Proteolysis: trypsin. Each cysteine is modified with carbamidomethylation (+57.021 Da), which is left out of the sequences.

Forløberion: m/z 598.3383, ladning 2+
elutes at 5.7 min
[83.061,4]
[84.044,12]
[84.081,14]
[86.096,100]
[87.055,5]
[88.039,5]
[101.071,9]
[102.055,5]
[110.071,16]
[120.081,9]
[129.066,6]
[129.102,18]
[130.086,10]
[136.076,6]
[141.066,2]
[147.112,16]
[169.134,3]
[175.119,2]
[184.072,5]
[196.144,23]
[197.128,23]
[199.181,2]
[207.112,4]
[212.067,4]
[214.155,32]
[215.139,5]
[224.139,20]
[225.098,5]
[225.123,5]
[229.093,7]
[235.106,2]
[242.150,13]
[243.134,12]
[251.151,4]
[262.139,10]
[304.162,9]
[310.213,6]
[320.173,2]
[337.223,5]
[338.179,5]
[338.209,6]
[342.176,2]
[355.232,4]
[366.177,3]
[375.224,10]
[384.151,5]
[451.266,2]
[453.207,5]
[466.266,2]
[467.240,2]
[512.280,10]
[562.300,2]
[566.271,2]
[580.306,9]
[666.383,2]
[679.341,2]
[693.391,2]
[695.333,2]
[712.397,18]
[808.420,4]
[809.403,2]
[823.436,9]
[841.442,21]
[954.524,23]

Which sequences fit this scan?
QLIEISHLDK
Reliability: 0.99

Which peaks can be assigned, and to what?
immonium E-H2O at 84.044, immonium K-NH3 at 84.081, immonium L/I at 86.096, immonium D at 88.039, a1 at 101.071, immonium E at 102.055, immonium H at 110.071, y1-H2O at 129.102, y1-NH3 at 130.086, y1 at 147.112, a2 at 214.155, IE-CO internal at 215.139, b2-H2O at 224.139, SH internal at 225.098, b2-NH3 at 225.123, b2 at 242.150, IE internal at 243.134, HL internal at 251.151, y2 at 262.139, ISH-H2O internal at 320.173, b3-H2O at 337.223, ISH internal at 338.179, b3-NH3 at 338.209, b3 at 355.232, HLD internal at 366.177, y3 at 375.224, ISHL internal at 451.266, SHLD internal at 453.207, b4-H2O at 466.266, y4 at 512.280, b6-H2O at 666.383, y6 at 712.397, y7-H2O at 823.436, y7 at 841.442, y8 at 954.524

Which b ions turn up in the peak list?
b2 and b3.